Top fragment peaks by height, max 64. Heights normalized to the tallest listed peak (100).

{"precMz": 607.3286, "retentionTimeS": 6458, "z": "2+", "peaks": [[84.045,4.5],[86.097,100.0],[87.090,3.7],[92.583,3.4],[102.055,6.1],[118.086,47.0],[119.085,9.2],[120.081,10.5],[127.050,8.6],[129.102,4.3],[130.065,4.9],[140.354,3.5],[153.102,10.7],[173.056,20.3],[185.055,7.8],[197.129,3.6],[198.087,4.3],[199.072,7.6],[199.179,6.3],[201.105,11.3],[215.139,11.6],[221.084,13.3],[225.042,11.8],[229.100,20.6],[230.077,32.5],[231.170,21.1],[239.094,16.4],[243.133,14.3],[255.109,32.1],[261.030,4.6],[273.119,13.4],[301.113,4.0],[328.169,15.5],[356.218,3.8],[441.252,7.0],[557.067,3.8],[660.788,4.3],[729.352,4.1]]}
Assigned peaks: 118.09 is y1, 231.17 is y2, 173.06 is b2, 230.08 is b3, 301.11 is b4, 273.12 is a4, 201.11 is internal PM-CO, 215.14 is internal IE-CO, 229.10 is internal PM, 243.13 is internal IE, 328.17 is internal PMV, 356.22 is internal IIE, 441.25 is internal PMVI, 84.05 is imm. E-H2O, 86.10 is imm. L/I, 102.06 is imm. E
Candidate peptides:
- GDGAPMVIIELV: 90%
Molecular formula: C54H92N12O17S
Explained intensity: 65%
Bonds covered: 5 of 11
Species: Priestia megaterium
Observed mass: 1212.643 Da
Order taken from the database: G1-D2, P5-E10

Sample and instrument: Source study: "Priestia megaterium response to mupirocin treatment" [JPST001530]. The sample analysed here came from Priestia megaterium NBRC 15308 = ATCC 14581. Experimental condition: strain: NBRC 15308 (ATCC 14581). The protease used was trypsin. Acquisition was done on Q Exactive.